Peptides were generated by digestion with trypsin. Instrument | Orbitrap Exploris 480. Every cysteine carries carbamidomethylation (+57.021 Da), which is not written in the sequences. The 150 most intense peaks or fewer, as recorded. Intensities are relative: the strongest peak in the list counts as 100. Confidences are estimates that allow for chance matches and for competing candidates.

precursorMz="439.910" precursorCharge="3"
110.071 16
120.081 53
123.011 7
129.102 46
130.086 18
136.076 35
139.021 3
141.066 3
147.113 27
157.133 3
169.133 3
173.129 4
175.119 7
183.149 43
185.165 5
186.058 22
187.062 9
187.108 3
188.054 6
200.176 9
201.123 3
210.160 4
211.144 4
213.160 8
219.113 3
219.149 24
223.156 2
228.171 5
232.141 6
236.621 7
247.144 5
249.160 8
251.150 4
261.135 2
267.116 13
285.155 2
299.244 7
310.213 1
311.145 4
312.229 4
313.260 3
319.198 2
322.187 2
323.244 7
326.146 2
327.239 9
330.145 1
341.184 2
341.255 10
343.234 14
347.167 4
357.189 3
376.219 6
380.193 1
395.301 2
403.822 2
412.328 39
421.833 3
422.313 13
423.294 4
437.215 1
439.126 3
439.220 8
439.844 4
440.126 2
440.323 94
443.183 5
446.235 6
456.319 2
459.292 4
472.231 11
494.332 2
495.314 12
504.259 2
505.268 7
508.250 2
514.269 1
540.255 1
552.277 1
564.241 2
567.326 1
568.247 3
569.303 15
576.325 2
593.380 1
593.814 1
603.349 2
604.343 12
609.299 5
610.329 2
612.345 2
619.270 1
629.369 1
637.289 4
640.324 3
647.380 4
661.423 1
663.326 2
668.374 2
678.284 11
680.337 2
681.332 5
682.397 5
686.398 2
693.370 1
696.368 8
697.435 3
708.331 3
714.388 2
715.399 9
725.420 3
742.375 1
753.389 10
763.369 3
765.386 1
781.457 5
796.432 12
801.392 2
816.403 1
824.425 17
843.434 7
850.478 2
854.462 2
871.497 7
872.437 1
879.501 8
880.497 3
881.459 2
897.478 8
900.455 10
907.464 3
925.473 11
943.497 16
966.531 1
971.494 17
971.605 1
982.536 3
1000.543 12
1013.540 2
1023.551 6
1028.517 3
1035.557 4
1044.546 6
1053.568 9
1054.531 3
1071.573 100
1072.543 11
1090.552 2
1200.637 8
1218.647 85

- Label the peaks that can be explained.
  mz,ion
147.113,y1
319.198,y3
376.219,y4
715.399,y7
871.497,y8
1000.543,y9
1071.573,y10
1218.647,y11
247.144,b2
129.102,y1-H2O
130.086,y1-NH3
982.536,y9-H2O
1053.568,y10-H2O
1200.637,y11-H2O
796.432,b7-NH3
925.473,b8-NH3
219.149,a2
357.189,internal-AER
504.259,internal-FAER
120.081,imm(F)

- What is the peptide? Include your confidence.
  {"VFAERPIEGATK": 0.99}
Likely also present: MYGGQSTHIPVK (3+, m/z 439.89): y3 343.234, y4 456.319, y5 593.380, y7 781.457, y9 966.531